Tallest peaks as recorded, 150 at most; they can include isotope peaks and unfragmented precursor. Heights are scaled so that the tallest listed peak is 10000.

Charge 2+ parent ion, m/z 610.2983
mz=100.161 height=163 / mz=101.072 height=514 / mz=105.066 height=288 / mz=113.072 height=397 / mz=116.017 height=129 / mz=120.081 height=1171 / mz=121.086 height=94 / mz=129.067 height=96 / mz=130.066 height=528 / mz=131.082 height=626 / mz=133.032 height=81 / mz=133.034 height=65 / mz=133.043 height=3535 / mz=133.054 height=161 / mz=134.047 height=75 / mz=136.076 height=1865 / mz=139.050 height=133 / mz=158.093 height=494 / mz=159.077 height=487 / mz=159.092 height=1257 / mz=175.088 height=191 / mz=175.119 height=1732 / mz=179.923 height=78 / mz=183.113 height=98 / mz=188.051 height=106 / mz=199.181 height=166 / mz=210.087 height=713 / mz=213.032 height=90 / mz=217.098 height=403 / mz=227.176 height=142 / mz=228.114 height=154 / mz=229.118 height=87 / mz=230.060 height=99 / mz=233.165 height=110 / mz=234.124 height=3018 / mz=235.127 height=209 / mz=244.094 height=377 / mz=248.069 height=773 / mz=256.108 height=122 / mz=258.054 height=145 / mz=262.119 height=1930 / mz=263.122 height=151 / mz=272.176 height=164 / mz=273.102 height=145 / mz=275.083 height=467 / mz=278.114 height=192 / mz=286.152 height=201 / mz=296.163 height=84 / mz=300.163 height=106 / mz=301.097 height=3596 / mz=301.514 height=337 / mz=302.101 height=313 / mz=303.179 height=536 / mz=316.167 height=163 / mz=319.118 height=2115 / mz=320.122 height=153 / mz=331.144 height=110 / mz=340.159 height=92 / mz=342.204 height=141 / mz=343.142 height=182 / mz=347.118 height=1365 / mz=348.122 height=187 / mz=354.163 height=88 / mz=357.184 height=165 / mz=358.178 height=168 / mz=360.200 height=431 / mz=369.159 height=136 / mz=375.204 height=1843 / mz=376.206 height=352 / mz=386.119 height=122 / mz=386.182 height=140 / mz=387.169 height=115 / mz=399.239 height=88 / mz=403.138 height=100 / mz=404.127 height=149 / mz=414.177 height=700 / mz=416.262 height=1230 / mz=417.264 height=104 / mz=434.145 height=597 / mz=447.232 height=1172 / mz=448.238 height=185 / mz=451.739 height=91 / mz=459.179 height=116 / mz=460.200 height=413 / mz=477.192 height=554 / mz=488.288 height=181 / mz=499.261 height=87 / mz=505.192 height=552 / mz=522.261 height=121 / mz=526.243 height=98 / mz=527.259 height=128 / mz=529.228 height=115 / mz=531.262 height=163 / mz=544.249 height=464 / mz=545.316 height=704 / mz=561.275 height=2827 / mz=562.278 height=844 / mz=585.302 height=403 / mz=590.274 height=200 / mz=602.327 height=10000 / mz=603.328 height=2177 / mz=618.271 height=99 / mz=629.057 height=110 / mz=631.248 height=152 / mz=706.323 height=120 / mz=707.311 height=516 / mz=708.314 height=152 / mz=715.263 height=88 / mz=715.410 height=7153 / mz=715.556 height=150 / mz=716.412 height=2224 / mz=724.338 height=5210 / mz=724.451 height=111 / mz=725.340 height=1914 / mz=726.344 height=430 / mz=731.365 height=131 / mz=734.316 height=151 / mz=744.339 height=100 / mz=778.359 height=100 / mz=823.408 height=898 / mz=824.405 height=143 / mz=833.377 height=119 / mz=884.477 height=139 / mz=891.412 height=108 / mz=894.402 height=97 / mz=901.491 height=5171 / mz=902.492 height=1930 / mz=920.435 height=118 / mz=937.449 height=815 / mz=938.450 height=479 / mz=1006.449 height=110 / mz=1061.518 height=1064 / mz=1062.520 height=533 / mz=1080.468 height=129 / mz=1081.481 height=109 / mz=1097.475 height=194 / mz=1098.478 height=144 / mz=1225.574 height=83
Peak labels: 101.072 immonium Q | 131.082 a2 | 133.043 immonium C(cam) | 134.047 immonium C(cam) isotope | 158.093 y1-NH3 | 159.077 b2 | 159.092 immonium W | 175.119 y1 | 230.060 internal SC(cam)-H2O | 248.069 internal SC(cam) | 286.152 y2-NH3 | 301.097 b3-H2O | 302.101 b3-H2O isotope | 303.179 y2 | 347.118 internal C(cam)W | 348.122 internal C(cam)W isotope | 399.239 y3-NH3 | 416.262 y3 | 417.264 y3 isotope | 460.200 internal C(cam)WL | 477.192 a4 | 505.192 b4 | 522.261 y8-H2O++ | 531.262 y8++ | 585.302 y5-NH3 | 590.274 a5 | 602.327 y5 | 603.328 y5 isotope | 618.271 b5 | 715.410 y6 | 716.412 y6 isotope | 901.491 y7 | 902.492 y7 isotope | 1061.518 y8 | 1062.520 y8 isotope
Shortlist:
* ASC(cam)WLGELQR, 99%
Modified residues: carbamidomethylation on C3; Mass error: +0.4 ppm; Matched intensity: 54%; Cleavages seen: 7 of 9; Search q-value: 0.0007; Organism: Gallus gallus; Measured neutral mass: 1218.582 Da; Order not fixed by the main ion series: A1-S2, G6-E7
Probably mixed in: NFILDQC(cam)NVYNSGQR, charge 3, m/z 609.95; its peaks: 262.119 b2 | 360.200 y3 | 375.204 b3 | 447.232 y4 | 488.288 b4 | 561.275 y5 | 724.338 y6 | 823.408 y7 | 937.449 y8 | 1097.475 y9

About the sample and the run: Recorded for this sample: organism: Gallus gallus; fraction: high-pH fraction 7. Proteolytic enzyme: trypsin. MS instrument: Q Exactive | fragmentation: HCD.